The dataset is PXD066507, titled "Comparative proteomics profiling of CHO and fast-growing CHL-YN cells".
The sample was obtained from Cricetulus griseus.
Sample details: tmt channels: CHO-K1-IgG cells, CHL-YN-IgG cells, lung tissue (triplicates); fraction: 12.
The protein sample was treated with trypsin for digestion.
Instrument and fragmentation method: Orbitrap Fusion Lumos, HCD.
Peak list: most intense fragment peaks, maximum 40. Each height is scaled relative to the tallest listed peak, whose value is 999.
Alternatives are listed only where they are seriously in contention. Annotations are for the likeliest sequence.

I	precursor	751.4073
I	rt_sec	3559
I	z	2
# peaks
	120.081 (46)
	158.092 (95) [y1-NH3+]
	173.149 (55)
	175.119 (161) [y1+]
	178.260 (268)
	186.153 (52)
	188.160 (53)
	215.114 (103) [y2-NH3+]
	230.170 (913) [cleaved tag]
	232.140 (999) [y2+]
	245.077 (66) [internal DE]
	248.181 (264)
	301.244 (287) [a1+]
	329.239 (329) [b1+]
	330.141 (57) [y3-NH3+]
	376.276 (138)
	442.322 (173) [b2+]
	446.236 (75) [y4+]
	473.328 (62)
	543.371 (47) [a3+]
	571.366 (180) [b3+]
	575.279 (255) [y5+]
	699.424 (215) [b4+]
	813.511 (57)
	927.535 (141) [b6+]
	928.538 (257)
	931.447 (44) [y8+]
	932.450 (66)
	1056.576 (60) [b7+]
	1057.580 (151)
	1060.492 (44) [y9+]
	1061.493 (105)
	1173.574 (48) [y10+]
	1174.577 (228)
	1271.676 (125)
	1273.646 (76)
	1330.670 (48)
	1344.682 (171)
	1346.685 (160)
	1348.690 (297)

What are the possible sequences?
(tmt)-VLEQLDEVDGR
Conf.: near certain, 99%

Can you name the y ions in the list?
y1, y2, y4, y5, y8, y9 and y10.

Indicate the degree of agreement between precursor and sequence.
The m/z calculates to 751.4066, so the error is +0.9 ppm.

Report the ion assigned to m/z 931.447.
The peak at m/z 931.447 is assigned to y8+, which represents the last 8 residues (QLDEVDGR), charge 1+.

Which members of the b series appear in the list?
b1, b2, b3, b4, b6 and b7.